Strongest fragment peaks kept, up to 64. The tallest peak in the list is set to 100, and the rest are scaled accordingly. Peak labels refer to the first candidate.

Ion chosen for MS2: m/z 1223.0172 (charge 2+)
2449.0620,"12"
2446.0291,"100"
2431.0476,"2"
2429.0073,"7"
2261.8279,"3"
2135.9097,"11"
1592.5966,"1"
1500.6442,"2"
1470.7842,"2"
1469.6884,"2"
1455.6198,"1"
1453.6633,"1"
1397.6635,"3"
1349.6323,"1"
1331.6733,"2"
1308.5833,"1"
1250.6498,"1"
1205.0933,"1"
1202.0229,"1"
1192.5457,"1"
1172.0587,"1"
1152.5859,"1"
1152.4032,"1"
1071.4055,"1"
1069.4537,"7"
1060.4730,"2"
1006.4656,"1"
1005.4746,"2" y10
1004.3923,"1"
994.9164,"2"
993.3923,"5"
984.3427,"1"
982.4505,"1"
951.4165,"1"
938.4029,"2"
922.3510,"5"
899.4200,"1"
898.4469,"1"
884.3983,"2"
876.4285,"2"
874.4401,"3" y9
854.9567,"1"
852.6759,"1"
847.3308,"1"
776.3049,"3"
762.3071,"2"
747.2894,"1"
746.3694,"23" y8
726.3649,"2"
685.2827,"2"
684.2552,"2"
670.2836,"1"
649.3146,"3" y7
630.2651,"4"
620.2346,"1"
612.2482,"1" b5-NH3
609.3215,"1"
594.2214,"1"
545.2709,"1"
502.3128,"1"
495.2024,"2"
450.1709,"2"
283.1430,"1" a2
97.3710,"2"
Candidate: FYFNGEYAGFDEMQPTAESGGK (0.60)
Neutral mass: 2444.020 Da

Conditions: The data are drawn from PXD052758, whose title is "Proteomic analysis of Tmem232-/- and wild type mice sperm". The specimen is from Mus musculus. Experimental condition: material: sperm from caudal epididymis; time: 8 weeks old; multiplexed genotypes: Tmem232 knockout and wild type. Proteolysis was carried out with trypsin. Run on timsTOF Pro. Fragment peaks have been charge-reduced to 1+ wherever their charge could be determined.